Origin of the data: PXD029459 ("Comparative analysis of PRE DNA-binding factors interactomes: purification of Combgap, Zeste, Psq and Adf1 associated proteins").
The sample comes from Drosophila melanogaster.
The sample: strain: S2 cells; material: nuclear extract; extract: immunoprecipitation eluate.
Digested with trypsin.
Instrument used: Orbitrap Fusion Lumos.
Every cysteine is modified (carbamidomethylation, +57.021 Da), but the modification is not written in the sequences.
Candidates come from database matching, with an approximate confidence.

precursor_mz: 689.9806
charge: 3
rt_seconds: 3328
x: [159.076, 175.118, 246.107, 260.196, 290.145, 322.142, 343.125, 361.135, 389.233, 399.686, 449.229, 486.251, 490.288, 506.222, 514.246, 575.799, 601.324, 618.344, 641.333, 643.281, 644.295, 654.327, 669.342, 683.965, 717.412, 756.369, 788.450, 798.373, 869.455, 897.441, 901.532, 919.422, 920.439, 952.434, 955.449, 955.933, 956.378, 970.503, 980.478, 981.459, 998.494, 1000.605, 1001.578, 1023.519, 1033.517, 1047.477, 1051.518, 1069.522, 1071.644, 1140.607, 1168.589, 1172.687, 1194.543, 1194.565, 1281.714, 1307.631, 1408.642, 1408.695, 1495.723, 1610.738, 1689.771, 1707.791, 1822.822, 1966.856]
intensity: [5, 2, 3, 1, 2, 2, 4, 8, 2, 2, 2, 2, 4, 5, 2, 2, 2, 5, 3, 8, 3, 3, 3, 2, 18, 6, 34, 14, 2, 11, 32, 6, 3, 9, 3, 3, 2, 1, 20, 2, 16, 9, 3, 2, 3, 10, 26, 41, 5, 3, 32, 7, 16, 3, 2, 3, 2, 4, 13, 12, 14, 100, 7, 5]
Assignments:
- b2, 159.076
- y1, 175.118
- b3, 246.107
- y2, 290.145
- y5^2, 322.142
- b4-H2O, 343.125
- b4, 361.135
- y4, 506.222
- internal PDSTL, 514.246
- y5, 643.281
- y10^2, 654.327
- prec-H2O^3, 683.965
- y6, 756.369
- y7, 919.422
- y8, 1047.477
- y9, 1194.543
- y10, 1307.631
- b13-NH3, 1408.642
- y11, 1408.695
- y12, 1495.723
- y13, 1610.738
- y14-H2O, 1689.771
- y14, 1707.791
- y15, 1822.822
- y17, 1966.856
Proposed sequence: TGSDPDSTLFQYLHSEDR
Probability correct: 0.99
Runners-up: none in contention
Monoisotopic mass: 2066.9181 Da
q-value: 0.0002
Measured neutral mass: 2066.920 Da
Residues the ladder does not order: S15-E16